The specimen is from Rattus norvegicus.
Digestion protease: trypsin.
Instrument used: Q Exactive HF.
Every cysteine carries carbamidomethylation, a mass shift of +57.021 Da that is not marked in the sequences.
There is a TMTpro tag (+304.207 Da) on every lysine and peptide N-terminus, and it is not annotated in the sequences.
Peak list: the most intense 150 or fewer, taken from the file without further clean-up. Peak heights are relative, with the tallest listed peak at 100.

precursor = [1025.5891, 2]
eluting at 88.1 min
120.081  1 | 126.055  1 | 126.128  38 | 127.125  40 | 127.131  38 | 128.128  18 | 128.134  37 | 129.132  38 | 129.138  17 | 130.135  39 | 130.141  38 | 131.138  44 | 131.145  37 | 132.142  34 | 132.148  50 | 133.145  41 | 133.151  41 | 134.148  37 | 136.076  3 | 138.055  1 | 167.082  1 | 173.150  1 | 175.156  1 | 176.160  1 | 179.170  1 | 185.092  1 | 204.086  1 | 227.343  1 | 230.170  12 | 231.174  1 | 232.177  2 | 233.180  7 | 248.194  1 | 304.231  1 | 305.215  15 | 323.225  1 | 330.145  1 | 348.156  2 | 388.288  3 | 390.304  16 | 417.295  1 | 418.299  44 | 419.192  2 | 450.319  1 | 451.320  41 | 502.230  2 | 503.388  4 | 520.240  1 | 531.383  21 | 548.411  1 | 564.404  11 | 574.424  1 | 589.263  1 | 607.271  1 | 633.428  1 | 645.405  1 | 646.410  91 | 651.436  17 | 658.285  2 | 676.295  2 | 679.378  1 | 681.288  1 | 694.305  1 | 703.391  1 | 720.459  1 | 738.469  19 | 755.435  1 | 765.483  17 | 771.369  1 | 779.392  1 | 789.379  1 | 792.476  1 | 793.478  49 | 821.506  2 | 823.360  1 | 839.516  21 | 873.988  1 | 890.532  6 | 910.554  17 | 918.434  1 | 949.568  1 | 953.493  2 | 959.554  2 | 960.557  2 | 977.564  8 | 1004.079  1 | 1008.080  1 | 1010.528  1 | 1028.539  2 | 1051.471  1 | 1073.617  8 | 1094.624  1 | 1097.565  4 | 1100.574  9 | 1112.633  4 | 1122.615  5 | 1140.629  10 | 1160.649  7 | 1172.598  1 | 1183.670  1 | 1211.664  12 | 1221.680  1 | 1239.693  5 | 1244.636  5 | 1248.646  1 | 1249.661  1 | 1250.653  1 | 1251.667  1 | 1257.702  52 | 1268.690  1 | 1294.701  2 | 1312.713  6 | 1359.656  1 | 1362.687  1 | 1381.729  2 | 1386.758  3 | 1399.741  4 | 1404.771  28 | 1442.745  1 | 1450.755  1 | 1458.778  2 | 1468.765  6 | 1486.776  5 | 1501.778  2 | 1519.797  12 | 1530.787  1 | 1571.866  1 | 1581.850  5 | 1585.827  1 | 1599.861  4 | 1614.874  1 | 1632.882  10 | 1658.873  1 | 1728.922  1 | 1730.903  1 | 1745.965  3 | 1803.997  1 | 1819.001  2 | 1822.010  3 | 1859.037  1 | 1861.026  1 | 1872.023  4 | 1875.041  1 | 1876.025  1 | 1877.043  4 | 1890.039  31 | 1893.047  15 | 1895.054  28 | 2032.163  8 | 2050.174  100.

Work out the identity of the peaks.
mz,ion
120.081,imm(F)
126.128,reporter ion
127.125,reporter ion
127.131,reporter ion
128.128,reporter ion
128.134,reporter ion
129.132,reporter ion
129.138,reporter ion
130.135,reporter ion
130.141,reporter ion
131.138,reporter ion
131.145,reporter ion
132.142,reporter ion
132.148,reporter ion
133.145,reporter ion
133.151,reporter ion
134.148,reporter ion
136.076,imm(Y)
167.082,internal PS-H2O
185.092,internal PS
305.215,whole tag
330.145,internal PSY-H2O
348.156,internal PSY
390.304,a1
418.299,b1
419.192,internal PSYA
451.320,y1
503.388,a2
520.240,internal PSYAT
531.383,b2
564.404,y2
607.271,internal PSYATS
633.428,y3-H2O
646.410,b3
651.436,y3
720.459,y4-H2O
738.469,y4
765.483,a4
793.478,b4
821.506,y5-H2O
839.516,y5
890.532,b5
910.554,y6
949.568,a6
959.554,b6-H2O
977.564,b6
1073.617,y7
1112.633,a7
1122.615,b7-H2O
1140.629,b7
1160.649,y8
1183.670,a8
1211.664,b8
1239.693,y9-H2O
1257.702,y9
1294.701,b9-H2O
1312.713,b9
1381.729,b10-H2O
1386.758,y10-H2O
1399.741,b10
1404.771,y10
1458.778,a11
1468.765,b11-H2O
1486.776,b11
1501.778,y11-H2O
1519.797,y11
1571.866,a12
1581.850,b12-H2O
1599.861,b12
1614.874,y12-H2O
1632.882,y12
2050.174,precursor

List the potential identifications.
LIDFPSYATSSIK (99%)

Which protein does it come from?
NADH-ubiquinone oxidoreductase chain 5 (Mt-nd5, P11661), residues 29 to 41 (not unique: other genes encoding it, 1).

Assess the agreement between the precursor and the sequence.
A theoretical m/z of 1025.5894 puts the error at -0.3 ppm.

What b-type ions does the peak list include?
b1, b2, b3, b4, b5, b6, b7, b8, b9, b10, b11 and b12.

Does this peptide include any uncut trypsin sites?
Missed sites: 0.